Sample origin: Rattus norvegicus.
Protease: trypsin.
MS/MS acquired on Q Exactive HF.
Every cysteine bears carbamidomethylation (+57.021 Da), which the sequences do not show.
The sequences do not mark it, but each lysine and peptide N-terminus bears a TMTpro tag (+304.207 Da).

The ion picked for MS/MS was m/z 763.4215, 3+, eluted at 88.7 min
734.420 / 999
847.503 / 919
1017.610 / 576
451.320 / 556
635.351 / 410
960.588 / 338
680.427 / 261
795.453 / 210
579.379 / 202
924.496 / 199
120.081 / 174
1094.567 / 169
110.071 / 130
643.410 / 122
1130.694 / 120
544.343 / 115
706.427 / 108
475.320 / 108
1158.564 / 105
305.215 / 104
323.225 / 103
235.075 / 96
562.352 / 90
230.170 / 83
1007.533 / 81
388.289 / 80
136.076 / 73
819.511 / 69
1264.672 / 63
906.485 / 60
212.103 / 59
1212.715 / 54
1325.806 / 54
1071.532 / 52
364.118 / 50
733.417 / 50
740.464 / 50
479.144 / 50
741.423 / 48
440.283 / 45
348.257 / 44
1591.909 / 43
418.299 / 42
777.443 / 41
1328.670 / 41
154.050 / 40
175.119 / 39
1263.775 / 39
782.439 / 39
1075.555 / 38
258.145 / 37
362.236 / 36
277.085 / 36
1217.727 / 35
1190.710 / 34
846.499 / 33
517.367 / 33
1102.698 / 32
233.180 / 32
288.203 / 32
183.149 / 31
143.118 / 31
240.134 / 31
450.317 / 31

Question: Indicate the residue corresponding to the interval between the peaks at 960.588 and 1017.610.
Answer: The residue mass of glycine (G) is 57.021, which matches the gap of 57.022.

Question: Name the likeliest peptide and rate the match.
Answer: GICVLLGISM(ox)EDTQK
Match probability: 99%

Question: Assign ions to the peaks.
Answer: y1 = 451.320 | y2 = 579.379 | y3 = 680.427 | y4 = 795.453 | y5 = 924.496 | y6 = 1071.532 | y7 = 1158.564 | y9 = 1328.670 | b1 = 362.236 | b2 = 475.320 | b3 = 635.351 | b4 = 734.420 | b5 = 847.503 | b6 = 960.588 | b7 = 1017.610 | b8 = 1130.694 | b9 = 1217.727 | y2-NH3 = 562.352 | y4-H2O = 777.443 | y5-H2O = 906.485 | y6-CH4SO = 1007.533 | y7-CH4SO = 1094.567 | y9-CH4SO = 1264.672 | a4 = 706.427 | a5 = 819.511 | a8 = 1102.698 | SM(ox) internal = 235.075 | GIS-H2O internal = 240.134 | GIS internal = 258.145 | M(ox)E internal = 277.085 | SM(ox)E internal = 364.118 | SM(ox)ED internal = 479.144 | whole tag = 305.215

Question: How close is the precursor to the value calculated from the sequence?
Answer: The calculated m/z equals 763.4210; accordingly, the error equals +0.6 ppm.

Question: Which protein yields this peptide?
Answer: D-aminoacyl-tRNA deacylase (Dtd1, B0K014), residues 26 to 40; it is shared, with other genes numbering 1.